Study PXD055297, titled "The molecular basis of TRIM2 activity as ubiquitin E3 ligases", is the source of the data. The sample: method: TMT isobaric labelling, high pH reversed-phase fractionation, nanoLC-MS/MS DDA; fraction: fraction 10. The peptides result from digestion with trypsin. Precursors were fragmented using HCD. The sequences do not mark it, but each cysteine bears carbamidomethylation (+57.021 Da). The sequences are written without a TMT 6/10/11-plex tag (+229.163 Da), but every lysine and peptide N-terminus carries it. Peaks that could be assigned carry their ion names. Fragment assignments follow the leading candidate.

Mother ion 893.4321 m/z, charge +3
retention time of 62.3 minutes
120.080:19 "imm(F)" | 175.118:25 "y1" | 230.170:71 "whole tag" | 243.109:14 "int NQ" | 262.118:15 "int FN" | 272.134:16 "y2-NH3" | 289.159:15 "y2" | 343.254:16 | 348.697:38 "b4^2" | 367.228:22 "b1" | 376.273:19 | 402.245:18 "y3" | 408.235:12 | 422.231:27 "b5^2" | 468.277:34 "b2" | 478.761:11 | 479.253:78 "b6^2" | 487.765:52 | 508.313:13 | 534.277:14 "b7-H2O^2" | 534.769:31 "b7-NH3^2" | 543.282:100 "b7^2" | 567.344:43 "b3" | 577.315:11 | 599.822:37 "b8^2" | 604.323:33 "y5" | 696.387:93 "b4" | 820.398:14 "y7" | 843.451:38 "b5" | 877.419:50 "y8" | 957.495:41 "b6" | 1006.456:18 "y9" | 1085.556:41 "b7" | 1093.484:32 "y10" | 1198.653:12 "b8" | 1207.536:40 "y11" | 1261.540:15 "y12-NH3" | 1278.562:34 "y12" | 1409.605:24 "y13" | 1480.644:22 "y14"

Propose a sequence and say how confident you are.
HTVEFNQLAMANSEGSEAMLNR
Chance of being right: 99%